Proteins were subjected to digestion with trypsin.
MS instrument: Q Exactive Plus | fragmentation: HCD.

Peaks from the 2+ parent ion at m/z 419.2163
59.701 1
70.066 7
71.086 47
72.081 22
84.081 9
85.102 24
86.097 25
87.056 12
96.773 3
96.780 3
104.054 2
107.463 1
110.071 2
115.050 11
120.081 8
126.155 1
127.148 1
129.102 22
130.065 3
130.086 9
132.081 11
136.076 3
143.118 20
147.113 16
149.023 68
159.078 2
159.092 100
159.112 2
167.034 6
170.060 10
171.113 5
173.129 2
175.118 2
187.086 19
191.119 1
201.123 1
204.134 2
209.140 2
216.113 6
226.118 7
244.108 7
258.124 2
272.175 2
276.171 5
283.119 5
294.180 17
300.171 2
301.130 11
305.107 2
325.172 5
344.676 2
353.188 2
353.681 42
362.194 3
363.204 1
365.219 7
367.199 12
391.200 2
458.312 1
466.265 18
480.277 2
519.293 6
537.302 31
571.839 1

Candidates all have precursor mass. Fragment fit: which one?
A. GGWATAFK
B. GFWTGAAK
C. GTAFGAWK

A - GGWATAFK. The counts of b and y ions that match are 8 for A, 1 for B and 2 for C.

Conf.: confident
Peak identities: 159.092 immonium W, 353.681 y6-NH3 2+, 537.302 y5, 129.102 y1-H2O, 466.265 y4, 294.180 y2, 147.113 y1, 87.056 a2, 115.050 b2, 301.130 b3, 84.081 immonium K-NH3, 130.086 y1-NH3, 120.081 immonium F, 244.108 internal GW, 365.219 y3, 216.113 internal GW-CO, 519.293 y5-H2O, 276.171 y2-H2O, 283.119 b3-H2O, 362.194 y6 2+, 353.188 y6-H2O 2+, 258.124 internal WA, 391.200 internal ATAF